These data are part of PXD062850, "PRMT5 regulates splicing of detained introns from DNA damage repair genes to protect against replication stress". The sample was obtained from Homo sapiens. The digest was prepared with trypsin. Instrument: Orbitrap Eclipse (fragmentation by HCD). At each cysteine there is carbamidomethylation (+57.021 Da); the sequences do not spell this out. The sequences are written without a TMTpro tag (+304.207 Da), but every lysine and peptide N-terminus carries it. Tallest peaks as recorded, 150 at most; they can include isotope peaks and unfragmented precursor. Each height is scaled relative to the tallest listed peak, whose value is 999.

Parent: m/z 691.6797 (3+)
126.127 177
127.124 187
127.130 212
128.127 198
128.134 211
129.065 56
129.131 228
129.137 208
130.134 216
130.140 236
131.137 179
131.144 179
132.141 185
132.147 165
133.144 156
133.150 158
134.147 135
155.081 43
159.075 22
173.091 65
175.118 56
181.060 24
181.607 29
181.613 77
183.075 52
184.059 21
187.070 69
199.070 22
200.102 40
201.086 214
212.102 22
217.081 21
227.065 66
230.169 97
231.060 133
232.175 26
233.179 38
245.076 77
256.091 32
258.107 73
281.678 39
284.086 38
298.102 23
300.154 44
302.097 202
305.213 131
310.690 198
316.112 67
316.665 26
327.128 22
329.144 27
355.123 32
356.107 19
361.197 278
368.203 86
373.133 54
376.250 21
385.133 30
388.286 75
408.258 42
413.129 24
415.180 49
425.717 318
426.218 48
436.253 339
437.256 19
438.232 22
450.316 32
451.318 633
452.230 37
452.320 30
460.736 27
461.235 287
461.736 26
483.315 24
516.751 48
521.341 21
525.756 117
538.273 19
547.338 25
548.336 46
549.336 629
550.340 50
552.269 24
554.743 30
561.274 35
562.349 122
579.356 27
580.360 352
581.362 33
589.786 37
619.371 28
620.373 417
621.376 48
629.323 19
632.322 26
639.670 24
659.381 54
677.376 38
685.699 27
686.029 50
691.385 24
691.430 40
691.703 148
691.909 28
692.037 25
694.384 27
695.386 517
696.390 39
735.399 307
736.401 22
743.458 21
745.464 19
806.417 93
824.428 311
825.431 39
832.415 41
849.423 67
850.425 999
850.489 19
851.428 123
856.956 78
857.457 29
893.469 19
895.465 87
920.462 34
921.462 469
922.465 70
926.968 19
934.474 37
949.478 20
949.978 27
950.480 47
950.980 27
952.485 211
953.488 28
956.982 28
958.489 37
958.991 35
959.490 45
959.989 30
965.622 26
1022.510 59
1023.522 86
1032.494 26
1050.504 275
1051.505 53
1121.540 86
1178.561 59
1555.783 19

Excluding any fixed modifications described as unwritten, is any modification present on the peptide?
Modifications to report: none.

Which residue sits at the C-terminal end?
Lysine, i.e. K.

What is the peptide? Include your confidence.
MLADDAEAGAEDEK (confidence 99%)

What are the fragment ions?
- b5, 850.425
- y1, 451.318
- b2, 549.336
- y3, 695.386
- b6, 921.462
- b3, 620.373
- y2, 580.360
- b1, 436.253
- y4, 824.428
- b4, 735.399
- b7, 1050.504
- tag reporter, 130.140
- tag reporter, 129.131
- tag reporter, 130.134
- int. AE, 201.086
- tag reporter, 127.130
- tag reporter, 128.134
- y6, 952.485
- tag reporter, 129.137
- int. ADD, 302.097
- tag reporter, 128.127
- tag reporter, 127.124
- tag reporter, 132.141
- tag reporter, 131.144
- tag reporter, 131.137
- tag reporter, 126.127
- tag reporter, 132.147
- tag reporter, 133.150
- tag reporter, 133.144
- tag reporter, 134.147
- int. DD, 231.060
- cleaved tag, 305.213
- b5 isotope, 851.428
- y2-H2O, 562.349
- y4-H2O, 806.417
- y5, 895.465
- y7, 1023.522
- b8, 1121.540
- int. ED, 245.076
- int. EAG, 258.107
- b6 isotope, 922.465
- int. AD, 187.070
- int. DAE, 316.112
- int. ED-H2O, 227.065
- int. AE-CO, 173.091
- b9, 1178.561
- a7, 1022.510
- int. AG, 129.065
- int. ADDA, 373.133
- b7 isotope, 1051.505
- int. AE-H2O, 183.075
- b2 isotope, 550.340
- int. LADD, 415.180
- b3 isotope, 621.376
- int. LAD, 300.154
- a1, 408.258
- b5-H2O, 832.415
- int. AGA, 200.102
- y3 isotope, 696.390
- y2-H2O²⁺, 281.678
- y4 isotope, 825.431
- y3-H2O, 677.376
- y6-H2O, 934.474
- y2 isotope, 581.362
- y1 isotope, 452.320
- y6 isotope, 953.488
- int. AEAG, 329.144
- b7-H2O, 1032.494
- int. DAE-H2O, 298.102
- int. AD-CO, 159.075
- b4 isotope, 736.401
- int. ED-CO, 217.081
- a2, 521.341
- b1 isotope, 437.256
- a6, 893.469

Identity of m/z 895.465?
Identity of m/z 895.465: y5 - the last 5 residues (AEDEK), charge 1+.

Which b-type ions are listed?
b1, b2, b3, b4, b5, b6, b7, b8 and b9.

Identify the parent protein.
Zinc finger CCCH domain-containing protein 4 (ZC3H4, Q9UPT8), residues 481 to 494.